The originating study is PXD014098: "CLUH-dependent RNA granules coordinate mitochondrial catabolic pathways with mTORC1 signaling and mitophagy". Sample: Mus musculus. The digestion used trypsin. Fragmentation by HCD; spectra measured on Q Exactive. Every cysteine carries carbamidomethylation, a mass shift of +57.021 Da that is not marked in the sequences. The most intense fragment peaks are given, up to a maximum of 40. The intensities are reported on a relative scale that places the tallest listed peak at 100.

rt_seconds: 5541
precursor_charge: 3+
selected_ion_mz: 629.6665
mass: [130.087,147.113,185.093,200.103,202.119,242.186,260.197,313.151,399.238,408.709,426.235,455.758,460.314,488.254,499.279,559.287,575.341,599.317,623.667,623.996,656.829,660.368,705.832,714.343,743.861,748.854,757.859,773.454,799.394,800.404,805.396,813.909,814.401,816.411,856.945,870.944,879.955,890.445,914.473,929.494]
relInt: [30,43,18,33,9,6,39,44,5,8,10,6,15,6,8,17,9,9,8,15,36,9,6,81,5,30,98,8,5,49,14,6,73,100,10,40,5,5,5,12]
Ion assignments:
| m/z | ion |
|---|---|
| 147.113 | y1 |
| 260.197 | y2 |
| 460.314 | y4 |
| 575.341 | y5 |
| 890.445 | y8 |
| 399.238 | b3 |
| 499.279 | b8++ |
| 599.317 | b10++ |
| 656.829 | b11++ |
| 714.343 | b12++ |
| 757.859 | b13++ |
| 814.401 | b14++ |
| 870.944 | b15++ |
| 130.087 | y1-NH3 |
| 242.186 | y2-H2O |
| 800.404 | y14-H2O++ |
| 856.945 | y15-H2O++ |
| 705.832 | b12-NH3++ |
| 748.854 | b13-H2O++ |
| 805.396 | b14-H2O++ |
| 623.667 | precursor-H2O+++ |
| 623.996 | precursor-NH3+++ |
Top hit: RIERELAEAQ[Deamidated]DDSILK
Reliability: 0.95
Alternative assignments: nothing close
Explained intensity: 67%
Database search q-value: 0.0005
Protein: ATP synthase F(0) complex subunit e, mitochondrial (Atp5me, Q06185)
Residues: 56-71
Neutral mass: 1885.978 Da